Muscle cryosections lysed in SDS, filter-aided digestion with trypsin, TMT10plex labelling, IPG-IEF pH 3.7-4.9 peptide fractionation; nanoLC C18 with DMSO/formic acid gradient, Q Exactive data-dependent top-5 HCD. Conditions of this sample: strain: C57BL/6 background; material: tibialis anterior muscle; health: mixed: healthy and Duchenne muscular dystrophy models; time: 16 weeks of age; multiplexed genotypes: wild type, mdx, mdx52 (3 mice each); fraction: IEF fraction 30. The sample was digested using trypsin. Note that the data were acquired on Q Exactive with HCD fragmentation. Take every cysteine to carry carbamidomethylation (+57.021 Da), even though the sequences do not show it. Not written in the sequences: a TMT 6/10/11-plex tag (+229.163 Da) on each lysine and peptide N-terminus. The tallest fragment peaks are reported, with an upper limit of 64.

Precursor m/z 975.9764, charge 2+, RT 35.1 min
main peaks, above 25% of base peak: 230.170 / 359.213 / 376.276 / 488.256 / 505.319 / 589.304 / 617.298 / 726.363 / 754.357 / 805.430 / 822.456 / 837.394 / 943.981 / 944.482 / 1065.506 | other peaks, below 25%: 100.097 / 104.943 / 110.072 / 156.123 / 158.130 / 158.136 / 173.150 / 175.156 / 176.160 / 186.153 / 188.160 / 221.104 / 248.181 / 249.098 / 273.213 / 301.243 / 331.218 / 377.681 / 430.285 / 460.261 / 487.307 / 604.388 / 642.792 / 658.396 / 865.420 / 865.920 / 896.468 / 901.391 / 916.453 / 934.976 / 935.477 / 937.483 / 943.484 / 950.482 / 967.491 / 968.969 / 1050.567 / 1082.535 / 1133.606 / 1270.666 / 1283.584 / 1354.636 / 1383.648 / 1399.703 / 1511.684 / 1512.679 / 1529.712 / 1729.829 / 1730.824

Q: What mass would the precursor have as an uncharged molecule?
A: 1949.938 Da, found by subtracting 1.00728 from the m/z and multiplying the difference by 2.

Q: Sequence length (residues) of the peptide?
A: Length: 11 residues.

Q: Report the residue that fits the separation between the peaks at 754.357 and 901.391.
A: The residue matching the gap of 147.034 is methionine (M) with oxidation, residue mass 147.035.

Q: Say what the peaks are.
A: 110.072 (imm H); 230.170 (whole tag); 331.218 (a(1)); 359.213 (b(1)); 376.276 (y(1)); 460.261 (a(2)); 487.307 (y(2)-H2O); 488.256 (b(2)); 505.319 (y(2)); 589.304 (a(3)); 604.388 (y(3)); 617.298 (b(3)); 726.363 (a(4)); 754.357 (b(4)); 805.430 (y(4)-NH3); 822.456 (y(4)); 837.394 (b(5)-CH4SO); 901.391 (b(5)); 937.483 (y(5)); 943.981 (p-CH4SO 2+); 944.482 (p-CH4SO 2+ iso1); 950.482 (b(6)-CH4SO); 1050.567 (y(6)); 1065.506 (b(7)-CH4SO); 1133.606 (y(7)-CH4SO); 1270.666 (y(8)-CH4SO); 1399.703 (y(9)-CH4SO); 1511.684 (b(10)-CH4SO); 1512.679 (b(10)-CH4SO iso1)

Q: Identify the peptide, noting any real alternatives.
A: EEEHM(ox)IDW(diox)VEK
Confidence: 0.90

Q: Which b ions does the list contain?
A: b1, b2, b3, b4 and b5.

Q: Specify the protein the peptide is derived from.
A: ATP synthase peripheral stalk subunit b, mitochondrial (Atp5pb, Q9CQQ7), residues 211 to 221.